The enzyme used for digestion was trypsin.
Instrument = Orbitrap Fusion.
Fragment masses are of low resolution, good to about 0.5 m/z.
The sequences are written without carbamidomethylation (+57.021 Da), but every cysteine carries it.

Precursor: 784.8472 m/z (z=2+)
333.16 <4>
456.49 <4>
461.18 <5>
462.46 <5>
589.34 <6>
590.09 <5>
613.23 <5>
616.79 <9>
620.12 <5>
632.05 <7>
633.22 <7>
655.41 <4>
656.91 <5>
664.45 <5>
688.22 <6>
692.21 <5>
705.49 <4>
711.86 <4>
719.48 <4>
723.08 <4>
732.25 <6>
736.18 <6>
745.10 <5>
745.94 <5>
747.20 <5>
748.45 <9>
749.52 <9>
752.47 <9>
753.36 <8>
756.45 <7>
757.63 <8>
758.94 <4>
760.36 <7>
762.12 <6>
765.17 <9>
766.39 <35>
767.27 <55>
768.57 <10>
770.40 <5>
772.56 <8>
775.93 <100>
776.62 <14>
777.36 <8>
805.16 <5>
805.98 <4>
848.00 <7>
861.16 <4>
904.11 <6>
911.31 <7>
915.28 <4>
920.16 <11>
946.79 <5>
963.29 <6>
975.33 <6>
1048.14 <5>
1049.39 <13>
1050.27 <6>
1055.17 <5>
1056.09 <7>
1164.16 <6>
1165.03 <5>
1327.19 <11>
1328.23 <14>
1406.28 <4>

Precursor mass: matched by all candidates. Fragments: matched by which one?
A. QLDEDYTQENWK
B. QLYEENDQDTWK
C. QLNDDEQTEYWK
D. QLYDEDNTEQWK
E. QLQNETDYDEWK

D

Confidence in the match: 99%
Ions assigned:
333.16,y2+
461.18,y3+
805.16,y6+
920.16,y7+
1049.39,y8+
1164.16,y9+
1327.19,y10+
632.05,b5-NH3+
747.20,b6-NH3+
861.16,b7-NH3+
775.93,precursor-H2O++
776.62,precursor-NH3++
1050.27,y8+ isotope
1165.03,y9+ isotope